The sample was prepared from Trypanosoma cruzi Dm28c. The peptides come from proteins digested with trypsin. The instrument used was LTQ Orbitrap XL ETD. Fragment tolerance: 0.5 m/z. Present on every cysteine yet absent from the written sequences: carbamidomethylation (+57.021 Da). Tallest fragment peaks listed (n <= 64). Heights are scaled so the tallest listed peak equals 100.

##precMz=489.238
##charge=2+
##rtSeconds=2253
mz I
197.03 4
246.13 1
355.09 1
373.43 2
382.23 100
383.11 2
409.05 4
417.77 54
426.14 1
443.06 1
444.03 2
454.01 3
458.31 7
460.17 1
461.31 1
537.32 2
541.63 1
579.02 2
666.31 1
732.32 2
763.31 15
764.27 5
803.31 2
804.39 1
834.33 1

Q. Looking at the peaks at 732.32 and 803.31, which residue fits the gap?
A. The gap is 70.99, which matches alanine (A), residue mass 71.04.

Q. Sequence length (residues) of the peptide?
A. The peptide has 8 residues.

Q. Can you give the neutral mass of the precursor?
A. Neutral mass: 976.461 Da; formula: (m/z − 1.00728) × 2.

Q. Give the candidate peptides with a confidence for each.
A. (ac)-TAPEQYAR (confident)

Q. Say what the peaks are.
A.
382.23 y6++
417.77 y7++
763.31 y6
764.27 y6 13C
197.03 b2-H2O
409.05 y3
537.32 y4
803.31 b7
732.32 b6
804.39 b7 13C
246.13 y2

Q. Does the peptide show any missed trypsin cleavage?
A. Missed sites: 0.